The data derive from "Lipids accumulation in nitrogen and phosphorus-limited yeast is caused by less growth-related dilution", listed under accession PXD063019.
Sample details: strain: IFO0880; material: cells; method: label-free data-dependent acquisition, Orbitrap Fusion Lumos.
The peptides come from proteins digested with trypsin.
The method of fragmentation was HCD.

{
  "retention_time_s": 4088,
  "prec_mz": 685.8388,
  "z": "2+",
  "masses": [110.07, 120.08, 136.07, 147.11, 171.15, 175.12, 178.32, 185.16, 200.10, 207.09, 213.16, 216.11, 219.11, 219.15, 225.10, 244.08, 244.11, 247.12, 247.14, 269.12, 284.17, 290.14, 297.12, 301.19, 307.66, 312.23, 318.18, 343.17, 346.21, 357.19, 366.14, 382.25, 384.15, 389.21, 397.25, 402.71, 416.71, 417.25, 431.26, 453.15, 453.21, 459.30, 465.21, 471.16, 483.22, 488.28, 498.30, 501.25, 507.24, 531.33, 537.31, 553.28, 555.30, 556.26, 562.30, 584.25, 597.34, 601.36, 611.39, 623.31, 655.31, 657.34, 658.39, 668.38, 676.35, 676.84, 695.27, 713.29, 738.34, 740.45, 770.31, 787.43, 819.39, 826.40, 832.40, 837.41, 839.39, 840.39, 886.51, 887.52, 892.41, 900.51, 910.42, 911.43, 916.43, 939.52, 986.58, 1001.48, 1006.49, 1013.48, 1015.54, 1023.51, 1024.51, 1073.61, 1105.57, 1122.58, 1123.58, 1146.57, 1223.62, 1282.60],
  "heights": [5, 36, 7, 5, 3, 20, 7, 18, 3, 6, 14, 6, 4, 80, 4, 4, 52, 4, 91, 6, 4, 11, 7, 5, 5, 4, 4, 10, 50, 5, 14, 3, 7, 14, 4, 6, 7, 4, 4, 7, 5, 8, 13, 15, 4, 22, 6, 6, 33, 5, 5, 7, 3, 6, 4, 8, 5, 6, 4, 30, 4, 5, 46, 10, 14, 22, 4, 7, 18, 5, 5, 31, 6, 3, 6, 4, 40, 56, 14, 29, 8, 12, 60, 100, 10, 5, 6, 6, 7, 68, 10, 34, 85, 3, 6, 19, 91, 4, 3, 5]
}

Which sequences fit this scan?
{"AHM[+15.9949]DLEGLVVDR": 0.98}

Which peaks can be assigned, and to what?
- y1+, 175.12
- y2+, 290.14
- y3+, 389.21
- y4+, 488.28
- y5+, 601.36
- y6+, 658.39
- y7+, 787.43
- y8+, 900.51
- y9+, 1015.54
- b4+, 471.16
- b5+, 584.25
- b6+, 713.29
- b7+, 770.31
- y11-NH3+, 1282.60
- b4-H2O+, 453.15
- b6-H2O+, 695.27
- a5+, 556.26
- precursor-H2O++, 676.84
- imm H, 110.07

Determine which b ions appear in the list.
b4, b5, b6 and b7.

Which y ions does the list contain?
y1, y2, y3, y4, y5, y6, y7, y8 and y9.